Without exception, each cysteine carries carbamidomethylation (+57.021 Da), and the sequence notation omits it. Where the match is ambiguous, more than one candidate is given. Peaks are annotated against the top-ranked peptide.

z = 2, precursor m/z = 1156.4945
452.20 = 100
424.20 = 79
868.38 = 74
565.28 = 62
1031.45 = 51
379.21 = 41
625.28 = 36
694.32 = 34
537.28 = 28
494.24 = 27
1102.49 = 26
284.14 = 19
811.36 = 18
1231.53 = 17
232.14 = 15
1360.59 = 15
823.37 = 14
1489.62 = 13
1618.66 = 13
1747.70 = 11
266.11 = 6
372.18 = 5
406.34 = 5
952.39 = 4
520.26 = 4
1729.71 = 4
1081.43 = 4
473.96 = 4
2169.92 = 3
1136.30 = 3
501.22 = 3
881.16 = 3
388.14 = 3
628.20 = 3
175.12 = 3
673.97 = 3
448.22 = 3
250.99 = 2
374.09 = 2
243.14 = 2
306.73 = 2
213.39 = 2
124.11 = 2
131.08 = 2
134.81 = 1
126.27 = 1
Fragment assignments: y_1 +R = 175.12, y_2 +G = 232.14, y_3 +F = 379.21, y_4 +D = 494.24, y_5 +M = 625.28, y_6 +W = 811.36, y_7 +G = 868.38, y_8 +Y = 1031.45, y_9 +A = 1102.49, y_10 +E = 1231.53, y_12 +EE = 1489.62, y_13 +E = 1618.66, y_14 +E = 1747.70, b_3 +(pyro)-QGP = 266.11, b_4 +W = 452.20, b_5 +L = 565.28, b_6 +E = 694.32, b_7 +E = 823.37, a_4 = 424.20, a_5 = 537.28, int. LE = 243.14, int. PW = 284.14, int. LEE = 372.18, int. EEE = 388.14, int. LEEE = 501.22
Top hit: (pyro)-QGPWLEEEEEAYGWMDFGR
Assignment confidence: firm
PTMs: cyclisation to pyroglutamate on the N-terminus; Formula: C105H138N24O34S; Mass error: +9.4 ppm; Matched intensity: 91%; Bonds covered: 15 of 18; Measured neutral mass: 2310.974 Da; Order not fixed by the main ion series: Q1-P3

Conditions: Origin (species): Homo sapiens. Digestion of the proteins employed trypsin. Fragmentation was carried out by HCD.